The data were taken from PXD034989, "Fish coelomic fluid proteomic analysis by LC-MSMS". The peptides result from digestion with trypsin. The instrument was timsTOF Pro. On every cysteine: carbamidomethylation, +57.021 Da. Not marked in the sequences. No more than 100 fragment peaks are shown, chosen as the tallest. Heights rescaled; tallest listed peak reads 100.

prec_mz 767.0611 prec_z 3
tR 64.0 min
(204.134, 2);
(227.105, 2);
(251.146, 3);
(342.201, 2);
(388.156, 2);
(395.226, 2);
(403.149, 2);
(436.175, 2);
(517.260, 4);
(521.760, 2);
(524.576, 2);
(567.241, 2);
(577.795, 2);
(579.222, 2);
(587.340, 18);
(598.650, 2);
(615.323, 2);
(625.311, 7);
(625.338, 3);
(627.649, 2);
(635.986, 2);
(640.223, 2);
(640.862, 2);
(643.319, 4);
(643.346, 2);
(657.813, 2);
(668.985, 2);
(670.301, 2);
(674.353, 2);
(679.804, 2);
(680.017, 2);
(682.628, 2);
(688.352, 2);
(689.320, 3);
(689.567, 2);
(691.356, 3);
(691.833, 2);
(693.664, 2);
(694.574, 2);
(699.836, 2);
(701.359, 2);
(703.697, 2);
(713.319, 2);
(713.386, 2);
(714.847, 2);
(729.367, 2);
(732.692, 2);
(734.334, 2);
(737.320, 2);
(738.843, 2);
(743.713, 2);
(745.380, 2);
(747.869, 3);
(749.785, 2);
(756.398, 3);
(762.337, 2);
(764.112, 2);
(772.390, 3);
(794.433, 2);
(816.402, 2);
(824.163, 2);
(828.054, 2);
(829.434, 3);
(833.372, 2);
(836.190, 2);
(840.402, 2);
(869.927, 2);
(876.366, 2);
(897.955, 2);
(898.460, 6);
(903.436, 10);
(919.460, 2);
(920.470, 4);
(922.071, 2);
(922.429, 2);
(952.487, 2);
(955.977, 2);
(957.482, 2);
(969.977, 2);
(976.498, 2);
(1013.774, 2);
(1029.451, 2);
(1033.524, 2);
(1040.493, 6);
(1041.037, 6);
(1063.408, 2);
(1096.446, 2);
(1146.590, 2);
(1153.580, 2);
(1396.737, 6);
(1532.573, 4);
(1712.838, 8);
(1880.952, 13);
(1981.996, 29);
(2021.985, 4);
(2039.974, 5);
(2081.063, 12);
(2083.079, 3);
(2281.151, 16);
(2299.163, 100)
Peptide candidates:
1) AFVTSHIYNIIHSNDPETIK (99%)
Modifications: none; Calculated mass: 2298.1644 Da; Precursor error: -1.3 ppm; Bonds covered: 14 of 19; Neutral mass: 2298.161 Da; Residues whose order the peaks leave open: A1-F2, S5-H6, N14-D15, P16-E17, I19-K20
Annotated peaks:
517.260,b9 2+
587.340,y5
615.323,a6
625.311,b6-H2O
643.319,b6
756.398,b7
772.390,y13 2+
816.402,y7
903.436,y8
919.460,b8
969.977,b17 2+
1033.524,b9
1040.493,y9
1041.037,y18 2+
1146.590,b10
1153.580,y10
1396.737,b12
1712.838,b15
1880.952,y16
1981.996,y17
2021.985,b18-H2O
2039.974,b18
2081.063,y18
2299.163,prec